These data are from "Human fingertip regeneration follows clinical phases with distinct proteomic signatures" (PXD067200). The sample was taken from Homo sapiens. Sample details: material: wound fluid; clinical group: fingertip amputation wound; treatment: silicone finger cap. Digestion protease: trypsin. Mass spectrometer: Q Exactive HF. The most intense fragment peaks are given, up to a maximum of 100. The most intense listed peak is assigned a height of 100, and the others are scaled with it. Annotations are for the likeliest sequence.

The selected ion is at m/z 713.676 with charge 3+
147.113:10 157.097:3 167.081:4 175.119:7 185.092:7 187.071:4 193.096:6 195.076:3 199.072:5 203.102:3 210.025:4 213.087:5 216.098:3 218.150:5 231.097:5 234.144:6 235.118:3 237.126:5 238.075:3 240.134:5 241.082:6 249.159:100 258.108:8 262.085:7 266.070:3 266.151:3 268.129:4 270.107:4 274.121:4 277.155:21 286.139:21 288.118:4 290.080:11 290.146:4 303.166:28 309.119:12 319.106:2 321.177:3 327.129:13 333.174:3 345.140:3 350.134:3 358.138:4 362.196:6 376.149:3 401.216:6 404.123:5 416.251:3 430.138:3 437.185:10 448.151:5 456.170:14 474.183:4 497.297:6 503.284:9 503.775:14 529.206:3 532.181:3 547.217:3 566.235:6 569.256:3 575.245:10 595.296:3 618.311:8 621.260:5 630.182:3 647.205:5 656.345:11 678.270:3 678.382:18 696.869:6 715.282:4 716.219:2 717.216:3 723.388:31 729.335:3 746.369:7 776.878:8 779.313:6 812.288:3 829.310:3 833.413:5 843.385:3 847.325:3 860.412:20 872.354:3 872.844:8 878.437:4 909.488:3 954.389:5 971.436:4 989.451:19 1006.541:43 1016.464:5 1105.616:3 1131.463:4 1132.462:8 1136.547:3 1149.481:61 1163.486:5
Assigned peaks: y9 at 1006.541, y6 at 723.388, b4-H2O at 456.170, y9²⁺ at 503.775, b3-H2O at 327.129, y1 at 147.113, y14²⁺ at 776.878, y13²⁺ at 696.869, y6²⁺ at 362.196, y4 at 497.297, b2-H2O at 199.072, internal C[Carbamidomethyl]GTE at 448.151, b4 at 474.183, internal GTE at 288.118, internal GTE-H2O at 270.107, y8 at 909.488, b3 at 345.140, b5-H2O at 569.256, y10 at 1105.616, internal C[Carbamidomethyl]GT at 319.106
Putative peptide: ESQELC[Carbamidomethyl]GTEVPSVPEHGRK (firm, 99%)
Theoretical neutral mass: 2138.0062 Da | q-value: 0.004 | Taxon: Homo sapiens | Order not shown by the fragments: E1-Q3, G7-E9, S12-V13, P14-E15, H16-R18